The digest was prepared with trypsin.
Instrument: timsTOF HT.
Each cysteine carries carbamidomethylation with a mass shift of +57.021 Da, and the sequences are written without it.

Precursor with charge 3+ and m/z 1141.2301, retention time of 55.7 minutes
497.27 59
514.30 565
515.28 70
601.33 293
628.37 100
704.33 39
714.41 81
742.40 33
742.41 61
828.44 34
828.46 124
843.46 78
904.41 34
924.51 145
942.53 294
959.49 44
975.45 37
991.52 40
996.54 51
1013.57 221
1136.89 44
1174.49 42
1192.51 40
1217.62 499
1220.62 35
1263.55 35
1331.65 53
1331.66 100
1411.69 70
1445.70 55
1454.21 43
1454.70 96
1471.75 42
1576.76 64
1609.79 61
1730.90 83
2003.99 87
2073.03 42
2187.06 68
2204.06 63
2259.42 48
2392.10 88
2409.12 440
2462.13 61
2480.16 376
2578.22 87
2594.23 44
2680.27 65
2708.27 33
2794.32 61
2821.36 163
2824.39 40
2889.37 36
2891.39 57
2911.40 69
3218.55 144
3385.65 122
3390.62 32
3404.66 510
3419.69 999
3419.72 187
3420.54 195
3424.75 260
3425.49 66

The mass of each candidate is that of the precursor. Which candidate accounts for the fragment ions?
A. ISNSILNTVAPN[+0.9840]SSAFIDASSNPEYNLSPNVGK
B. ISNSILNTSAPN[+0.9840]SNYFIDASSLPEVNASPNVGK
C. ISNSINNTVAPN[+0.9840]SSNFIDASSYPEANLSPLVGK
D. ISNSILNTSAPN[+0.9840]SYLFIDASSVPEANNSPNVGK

Candidate A. Looking at matched b and y ions, we get 25 for A, 11 for B, 5 for C and 12 for D.

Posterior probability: 85%
Identified fragments:
- b5-H2O, 497.27
- y5, 514.30
- b5, 515.28
- y6, 601.33
- b6, 628.37
- internal PEYNLS, 704.33
- y7, 714.41
- b7, 742.41
- y8, 828.46
- b8, 843.46
- b9-H2O, 924.51
- b9, 942.53
- y9, 991.52
- b10-NH3, 996.54
- b10, 1013.57
- y11, 1217.62
- y26-H2O++, 1331.65
- y12, 1331.66
- y28-NH3++, 1445.70
- y28++, 1454.21
- y15, 1576.76
- b17, 1730.90
- b20, 2003.99
- b21-H2O, 2073.03
- b22-H2O, 2187.06
- y23-NH3, 2392.10
- y23, 2409.12
- y24-H2O, 2462.13
- y24, 2480.16
- b25, 2594.23
- y26, 2680.27
- b26, 2708.27
- y27, 2794.32
- b27, 2821.36
- y28-H2O, 2889.37
- b31, 3218.55